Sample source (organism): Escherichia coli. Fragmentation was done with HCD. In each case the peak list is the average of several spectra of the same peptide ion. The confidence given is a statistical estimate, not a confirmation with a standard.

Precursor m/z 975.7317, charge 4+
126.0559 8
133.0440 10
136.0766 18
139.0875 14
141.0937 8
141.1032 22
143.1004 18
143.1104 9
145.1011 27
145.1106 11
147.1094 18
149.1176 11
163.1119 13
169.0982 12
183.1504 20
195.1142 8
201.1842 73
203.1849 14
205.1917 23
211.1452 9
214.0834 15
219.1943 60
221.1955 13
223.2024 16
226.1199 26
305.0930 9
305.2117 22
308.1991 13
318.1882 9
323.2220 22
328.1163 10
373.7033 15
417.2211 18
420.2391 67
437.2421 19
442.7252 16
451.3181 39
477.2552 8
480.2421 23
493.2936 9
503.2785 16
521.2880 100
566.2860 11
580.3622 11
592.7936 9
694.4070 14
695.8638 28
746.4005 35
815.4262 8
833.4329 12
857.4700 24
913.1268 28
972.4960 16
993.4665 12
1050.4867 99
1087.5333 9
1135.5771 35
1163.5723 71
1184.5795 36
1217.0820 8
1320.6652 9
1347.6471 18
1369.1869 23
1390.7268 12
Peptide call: (+304.21)-DTPQSC(+57.02)GLPPIEEYK(+304.21)NDYPDDYNEK(+304.21) (99%)
Chemical formula: C150[13C]21H259N40[15N]3O58S
Monoisotopic mass: 3898.8975 Da
Bond coverage: 16 of 24
From protein: Glycerol-3-phosphate transporter (glpT, P08194)
Protein positions: 210-234
Residues the ladder does not order: P3-Q4, P10-D17
Peak labels: imm. C(cam) at 133.0440 | imm. Y at 136.0766 | int. LP-CO at 183.1504 | int. PP at 195.1142 | int. LP at 211.1452 | int. PQ at 226.1199 | int. SC(+57.02)G at 305.0930 | cleaved tag at 305.2117 | int. LPP at 308.1991 | int. PDD at 328.1163 | b1 at 420.2391 | int. PPIE at 437.2421 | y1 at 451.3181 | a2 at 493.2936 | b2-H2O at 503.2785 | b2 at 521.2880 | int. PPIEE at 566.2860 | y2 at 580.3622 | y7++ at 592.7936 | y3 at 694.4070 | b4 at 746.4005 | b5-H2O at 815.4262 | b5 at 833.4329 | y4 at 857.4700 | y17+++ at 913.1268 | y5 at 972.4960 | b6 at 993.4665 | b7 at 1050.4867 | y6 at 1087.5333 | a8 at 1135.5771 | b8 at 1163.5723 | y7 at 1184.5795 | y16++ at 1320.6652 | y8 at 1347.6471 | y17++ at 1369.1869